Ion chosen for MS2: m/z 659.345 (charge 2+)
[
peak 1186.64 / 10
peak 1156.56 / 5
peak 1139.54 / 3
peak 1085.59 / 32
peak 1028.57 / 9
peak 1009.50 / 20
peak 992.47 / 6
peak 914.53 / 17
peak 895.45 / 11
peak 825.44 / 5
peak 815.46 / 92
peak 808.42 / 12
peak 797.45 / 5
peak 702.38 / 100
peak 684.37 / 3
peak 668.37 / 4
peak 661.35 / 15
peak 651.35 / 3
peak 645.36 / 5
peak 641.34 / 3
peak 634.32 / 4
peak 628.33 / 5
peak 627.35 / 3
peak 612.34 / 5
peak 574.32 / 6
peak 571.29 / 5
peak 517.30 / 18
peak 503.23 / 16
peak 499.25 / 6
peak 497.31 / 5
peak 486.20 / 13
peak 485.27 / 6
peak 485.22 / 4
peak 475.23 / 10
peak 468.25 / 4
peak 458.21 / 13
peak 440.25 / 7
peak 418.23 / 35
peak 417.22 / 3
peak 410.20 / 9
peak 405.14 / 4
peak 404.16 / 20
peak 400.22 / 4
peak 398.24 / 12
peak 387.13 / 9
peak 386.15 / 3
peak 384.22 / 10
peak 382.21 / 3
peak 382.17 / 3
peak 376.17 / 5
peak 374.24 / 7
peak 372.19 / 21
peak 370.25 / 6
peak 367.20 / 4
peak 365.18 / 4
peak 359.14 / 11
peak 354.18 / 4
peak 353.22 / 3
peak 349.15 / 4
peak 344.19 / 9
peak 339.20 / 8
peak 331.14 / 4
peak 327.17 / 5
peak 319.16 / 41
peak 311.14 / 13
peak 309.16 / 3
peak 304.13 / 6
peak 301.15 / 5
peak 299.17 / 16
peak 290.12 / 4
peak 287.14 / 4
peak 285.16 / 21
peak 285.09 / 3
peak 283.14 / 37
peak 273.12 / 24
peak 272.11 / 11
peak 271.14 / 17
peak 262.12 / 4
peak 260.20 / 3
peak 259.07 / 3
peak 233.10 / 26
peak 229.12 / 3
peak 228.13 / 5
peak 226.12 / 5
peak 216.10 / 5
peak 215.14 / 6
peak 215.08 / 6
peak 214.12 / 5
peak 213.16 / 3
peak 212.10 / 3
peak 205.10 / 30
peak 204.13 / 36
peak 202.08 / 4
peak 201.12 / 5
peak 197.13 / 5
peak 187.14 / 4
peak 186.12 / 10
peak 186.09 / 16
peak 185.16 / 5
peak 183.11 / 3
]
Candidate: MTGNVIGQVVDGK (0.99)
Modifications: none
Chemical formula: C55H96N16O19S
Calculated monoisotopic mass: 1316.6758 Da
Cleavages seen: 11 of 12
Source protein: Phosphoserine phosphatase (serB, Q8KFZ7)
Location: 317-329
Neutral mass: 1316.675 Da
Order not fixed by the main ion series: G12-K13
Peak assignments:
204.13	y2 +GK
319.16	y3 +D
418.23	y4 +V
517.30	y5 +V
645.36	y6 +Q
702.38	y7 +G
815.46	y8 +I
914.53	y9 +V
1028.57	y10 +N
1085.59	y11 +G
1186.64	y12 +T
233.10	b2 +MT
290.12	b3 +G
404.16	b4 +N
503.23	b5 +V
186.12	y2-H2O
301.15	y3-H2O
400.22	y4-H2O
627.35	y6-H2O
628.33	y6-NH3
684.37	y7-H2O
797.45	y8-H2O
215.08	b2-H2O
272.11	b3-H2O
386.15	b4-H2O
387.13	b4-NH3
485.22	b5-H2O
486.20	b5-NH3
205.10	a2
262.12	a3
376.17	a4
475.23	a5
185.16	int VI-CO
186.09	int GQ
213.16	int VI
214.12	int NV
228.13	int QV
271.14	int GNV
273.12	int TGN
285.16	int GQV
299.17	int IGQ
372.19	int TGNV
384.22	int GNVI
398.24	int VIGQ
Looks chimeric with: YFNSFSAENLK/2 at m/z 660.32, with y2 260.20, b2 311.14, y3 374.24, y5 574.32, y6 661.35, y7 808.42, y8 895.45, y9 1009.50, y10 1156.56

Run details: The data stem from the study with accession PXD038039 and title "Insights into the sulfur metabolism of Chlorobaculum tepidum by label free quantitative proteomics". The sample is from Chlorobaculum tepidum TLS. Conditions of this sample: material: whole cell lysate; time: 40 hours post incubation. Proteolysis was carried out with trypsin. Fragmentation: HCD.